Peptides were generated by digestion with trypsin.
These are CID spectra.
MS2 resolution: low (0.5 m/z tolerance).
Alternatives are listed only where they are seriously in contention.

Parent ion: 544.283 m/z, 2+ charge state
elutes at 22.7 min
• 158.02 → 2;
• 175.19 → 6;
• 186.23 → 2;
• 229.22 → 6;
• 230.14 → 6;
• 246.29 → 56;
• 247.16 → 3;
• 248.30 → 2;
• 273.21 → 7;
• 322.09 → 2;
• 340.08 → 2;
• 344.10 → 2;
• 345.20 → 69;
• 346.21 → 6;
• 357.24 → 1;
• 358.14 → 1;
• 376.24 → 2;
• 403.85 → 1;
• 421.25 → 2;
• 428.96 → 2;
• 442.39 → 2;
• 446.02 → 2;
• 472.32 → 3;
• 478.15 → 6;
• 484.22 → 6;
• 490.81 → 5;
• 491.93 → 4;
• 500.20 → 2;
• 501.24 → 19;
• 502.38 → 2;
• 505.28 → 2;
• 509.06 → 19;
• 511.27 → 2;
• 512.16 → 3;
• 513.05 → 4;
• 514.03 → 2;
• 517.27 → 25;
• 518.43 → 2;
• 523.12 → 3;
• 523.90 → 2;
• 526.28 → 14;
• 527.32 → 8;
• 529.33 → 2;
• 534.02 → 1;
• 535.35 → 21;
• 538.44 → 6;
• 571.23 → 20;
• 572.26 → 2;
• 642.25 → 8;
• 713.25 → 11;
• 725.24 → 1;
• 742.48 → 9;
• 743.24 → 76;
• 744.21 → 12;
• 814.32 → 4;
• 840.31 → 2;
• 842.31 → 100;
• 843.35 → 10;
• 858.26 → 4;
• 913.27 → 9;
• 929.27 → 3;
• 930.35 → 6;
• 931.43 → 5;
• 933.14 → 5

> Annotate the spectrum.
[(175.19, "y1 +R"), (246.29, "y2 +A"), (517.27, "y5 +AAE"), (743.24, "y7 +PE"), (345.20, "b1 +(tmt)-D"), (571.23, "b3 +PE"), (642.25, "b4 +A"), (713.25, "b5 +A"), (842.31, "b6 +E"), (913.27, "b7 +A"), (500.20, "y5-NH3"), (814.32, "a6"), (535.35, "precursor-H2O++"), (518.43, "y5 isotope"), (572.26, "b3 isotope"), (744.21, "y7 isotope"), (843.35, "b6 isotope")]

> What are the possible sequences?
(tmt)-DPEAAEAR
Probability correct: 99%

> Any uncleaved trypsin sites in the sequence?
No, none.

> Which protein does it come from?
Versican core protein (Vcan, Q62059), residues 1396 to 1403.